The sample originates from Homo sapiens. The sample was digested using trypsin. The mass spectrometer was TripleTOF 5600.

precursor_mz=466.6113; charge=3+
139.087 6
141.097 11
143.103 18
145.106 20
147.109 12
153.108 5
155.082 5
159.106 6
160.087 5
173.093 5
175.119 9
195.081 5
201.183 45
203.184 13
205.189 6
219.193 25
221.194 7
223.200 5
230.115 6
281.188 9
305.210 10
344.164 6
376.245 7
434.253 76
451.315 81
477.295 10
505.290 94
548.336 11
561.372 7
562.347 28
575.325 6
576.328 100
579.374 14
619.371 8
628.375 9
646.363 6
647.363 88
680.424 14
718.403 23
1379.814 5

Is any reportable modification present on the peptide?
Yes, it carries an iTRAQ 8-plex tag on the N-terminus and an iTRAQ 8-plex tag on K8.

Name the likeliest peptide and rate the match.
(+304.21)-EAAAATQK(+304.21) - near certain, 99%

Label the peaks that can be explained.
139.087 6 ?
141.097 11 ?
143.103 18 ?
145.106 20 ?
147.109 12 ?
153.108 5 ?
155.082 5 internal AT-H2O
159.106 6 ?
160.087 5 ?
173.093 5 internal AT
175.119 9 ?
195.081 5 ?
201.183 45 ?
203.184 13 ?
205.189 6 ?
219.193 25 ?
221.194 7 ?
223.200 5 ?
230.115 6 ?
281.188 9 ?
305.210 10 intact tag
344.164 6 ?
376.245 7 ?
434.253 76 b1
451.315 81 y1
477.295 10 a2
505.290 94 b2
548.336 11 a3
561.372 7 ?
562.347 28 y2-NH3
575.325 6 ?
576.328 100 b3
579.374 14 y2
619.371 8 a4
628.375 9 ?
646.363 6 ?
647.363 88 b4
680.424 14 y3
718.403 23 b5
1379.814 5 ?